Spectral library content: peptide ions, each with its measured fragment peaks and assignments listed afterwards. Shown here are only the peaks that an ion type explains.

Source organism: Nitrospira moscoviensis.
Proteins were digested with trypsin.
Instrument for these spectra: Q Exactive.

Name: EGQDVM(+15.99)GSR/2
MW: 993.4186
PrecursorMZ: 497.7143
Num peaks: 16
72.081 32 imm V
84.044 44 imm E-H2O
101.071 62 imm Q
102.055 19 a1
169.060 42 b2-H2O
175.118 33 y1
297.118 52 b3-H2O
319.171 100 y3
395.675 25 y7-H2O 2+
402.206 66 y4-CH4SO
412.144 51 b4-H2O
466.203 86 y4
501.276 33 y5-CH4SO
565.274 28 y5
616.297 46 y6-CH4SO
680.297 42 y6
Confidence in the match: almost certain

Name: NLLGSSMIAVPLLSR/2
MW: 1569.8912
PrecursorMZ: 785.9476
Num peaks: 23
143.117 13 internal-LG-CO
169.132 21 internal-VP-CO
171.110 8 internal-LG
175.118 33 y1
183.148 11 internal-PL-CO
197.128 39 internal-VP
199.180 12 internal-LL-CO
200.138 100 a2
211.143 13 internal-PL
227.175 16 internal-LL
228.133 67 b2
341.217 32 b3
467.252 10 b5-H2O
568.348 12 y5-NH3
585.369 69 y5
684.439 19 y6
755.473 56 y7
868.551 41 y8
999.597 25 y9
1086.629 24 y10
1173.665 20 y11
1230.690 72 y12
1343.762 28 y13
Confidence in the match: almost certain

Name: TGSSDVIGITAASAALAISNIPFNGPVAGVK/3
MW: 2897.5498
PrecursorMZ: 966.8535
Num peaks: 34
202.081 6 internal-SN
217.132 5 internal-PF-CO
245.128 4 internal-PF
303.201 7 y3
315.165 4 internal-ISN
325.185 4 internal-NIP
359.169 5 internal-PFN
374.238 9 y4
430.154 7 b5-H2O
448.165 8 b5
493.271 7 y10 2+
519.240 4 a6
529.221 9 b6-H2O
547.233 11 b6
570.360 10 y6
627.381 16 y7
642.303 5 b7-H2O
660.316 10 b7
699.322 4 b8-H2O
717.339 5 b8
741.422 13 y8
812.411 4 b9-H2O
830.422 13 b9
888.490 6 y9
931.465 4 b10
968.518 7 y10-NH3
985.541 100 y10
1098.627 7 y11
1142.564 5 b13-H2O
1212.677 7 y12
1284.635 4 b15-H2O
1299.700 11 y13
1302.650 10 b15
1412.786 4 y14
Confidence in the match: almost certain

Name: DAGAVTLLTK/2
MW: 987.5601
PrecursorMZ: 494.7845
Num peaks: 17
72.081 30 imm V
84.081 23 imm K-NH3
86.097 100 imm L/I
129.102 35 y1-H2O
130.086 15 y1-NH3
147.112 21 y1
159.076 56 a2
187.070 23 b2
200.103 6 internal-AGA
244.092 25 b3
248.160 10 y2
315.125 6 b4
361.242 9 y3
474.326 5 y4
575.370 6 y5
674.435 11 y6
802.486 9 y8
Confidence in the match: almost certain

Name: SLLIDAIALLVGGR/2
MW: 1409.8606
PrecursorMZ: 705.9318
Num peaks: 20
173.128 80 a2
175.118 10 y1
199.180 22 internal-LL-CO
201.122 100 b2
227.174 16 internal-LL
232.139 9 y2
289.160 21 y3
300.152 11 internal-IDA
314.205 59 b3
342.200 10 internal-LID
388.227 26 y4
397.278 10 internal-ALLV
413.236 9 internal-LIDA
501.309 17 y5
614.391 33 y6
685.432 68 y7
798.512 38 y8
869.540 35 y9
984.578 76 y10
1097.659 40 y11
Confidence in the match: almost certain